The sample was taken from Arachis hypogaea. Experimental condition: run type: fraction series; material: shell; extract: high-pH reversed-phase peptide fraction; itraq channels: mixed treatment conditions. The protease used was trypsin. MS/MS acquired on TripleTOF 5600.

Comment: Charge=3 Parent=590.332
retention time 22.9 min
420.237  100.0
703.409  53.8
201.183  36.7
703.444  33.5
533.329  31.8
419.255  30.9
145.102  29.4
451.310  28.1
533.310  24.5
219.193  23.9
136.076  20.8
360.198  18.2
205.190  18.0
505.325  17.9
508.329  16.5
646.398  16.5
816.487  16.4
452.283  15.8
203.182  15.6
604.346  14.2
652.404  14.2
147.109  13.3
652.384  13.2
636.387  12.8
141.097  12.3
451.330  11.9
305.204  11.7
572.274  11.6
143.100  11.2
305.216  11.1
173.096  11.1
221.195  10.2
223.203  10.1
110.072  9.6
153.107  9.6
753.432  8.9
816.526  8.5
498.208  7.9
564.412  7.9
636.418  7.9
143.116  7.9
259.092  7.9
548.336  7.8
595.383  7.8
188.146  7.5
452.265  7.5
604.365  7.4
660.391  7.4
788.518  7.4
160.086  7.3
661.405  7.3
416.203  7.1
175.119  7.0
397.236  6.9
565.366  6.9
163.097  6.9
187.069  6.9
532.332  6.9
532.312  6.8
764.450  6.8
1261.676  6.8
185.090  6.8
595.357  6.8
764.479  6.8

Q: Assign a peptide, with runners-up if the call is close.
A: [iTRAQ8plex]-DLIGIAETGSGK[iTRAQ8plex]
Confidence: confident
Other possibilities: nothing close

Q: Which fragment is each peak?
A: 420.24 b1, 703.44 b4, 533.33 b2, 451.31 y1, 505.33 a2, 508.33 y2, 646.40 b3, 652.38 y4, 305.20 tag ion, 753.43 y5, 816.53 b5, 595.38 y3, 788.52 a5, 1261.68 b10

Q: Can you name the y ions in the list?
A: y1, y2, y3, y4 and y5.

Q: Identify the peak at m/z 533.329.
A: Peak m/z 533.329 -> b2: the first 2 residues (DL), charge 1+.

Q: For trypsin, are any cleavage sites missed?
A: The peptide contains none.

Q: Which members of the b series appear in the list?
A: b1, b2, b3, b4, b5 and b10.